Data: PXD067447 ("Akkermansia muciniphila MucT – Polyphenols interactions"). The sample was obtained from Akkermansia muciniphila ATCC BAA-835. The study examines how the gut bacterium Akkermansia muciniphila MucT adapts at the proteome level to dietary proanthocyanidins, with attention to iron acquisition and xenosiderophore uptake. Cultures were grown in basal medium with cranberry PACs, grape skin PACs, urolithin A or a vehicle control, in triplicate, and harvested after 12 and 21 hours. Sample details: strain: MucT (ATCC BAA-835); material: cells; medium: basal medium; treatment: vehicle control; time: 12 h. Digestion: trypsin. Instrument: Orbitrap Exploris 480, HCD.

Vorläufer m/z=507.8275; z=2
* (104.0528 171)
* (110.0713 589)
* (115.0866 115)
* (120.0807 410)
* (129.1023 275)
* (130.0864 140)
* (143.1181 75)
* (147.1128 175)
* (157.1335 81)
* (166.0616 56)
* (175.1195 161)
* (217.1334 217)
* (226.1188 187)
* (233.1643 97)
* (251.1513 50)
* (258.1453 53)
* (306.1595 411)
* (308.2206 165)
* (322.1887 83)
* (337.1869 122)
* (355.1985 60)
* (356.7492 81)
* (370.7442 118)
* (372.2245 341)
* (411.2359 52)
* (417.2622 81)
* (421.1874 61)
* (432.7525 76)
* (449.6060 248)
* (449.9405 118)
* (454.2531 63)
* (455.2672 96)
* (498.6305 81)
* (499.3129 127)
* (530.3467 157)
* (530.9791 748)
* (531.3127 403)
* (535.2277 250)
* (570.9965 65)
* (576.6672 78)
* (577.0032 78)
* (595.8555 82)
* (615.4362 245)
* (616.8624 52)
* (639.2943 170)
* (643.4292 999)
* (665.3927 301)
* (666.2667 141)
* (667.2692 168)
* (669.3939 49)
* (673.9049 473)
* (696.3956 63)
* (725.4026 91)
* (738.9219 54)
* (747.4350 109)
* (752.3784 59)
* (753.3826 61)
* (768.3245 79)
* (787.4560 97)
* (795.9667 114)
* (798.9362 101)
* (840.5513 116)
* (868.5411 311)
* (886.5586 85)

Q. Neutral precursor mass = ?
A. Applying (m/z − 1.00728) × 2 yields 1013.640 Da.

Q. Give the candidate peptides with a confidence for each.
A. LFRLIPQK
Confidence: 0.99

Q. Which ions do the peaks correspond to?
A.
  120.0807 imm(F)
  129.1023 y1-H2O
  130.0864 y1-NH3
  147.1128 y1
  233.1643 a2
  258.1453 y2-NH3
  355.1985 y3-NH3
  370.7442 b6++
  372.2245 y3
  417.2622 b3
  499.3129 p-NH3++
  530.3467 b4
  615.4362 a5
  643.4292 b5
  840.5513 a7
  868.5411 b7
Likely also present: IAHMGELTMNDMR, charge 3, m/z 506.90; its peaks: y1 175.1195, y2 306.1595, b3 322.1887, y3 421.1874, y4 535.2277, b6 639.2943, y5 666.2667, b7 752.3784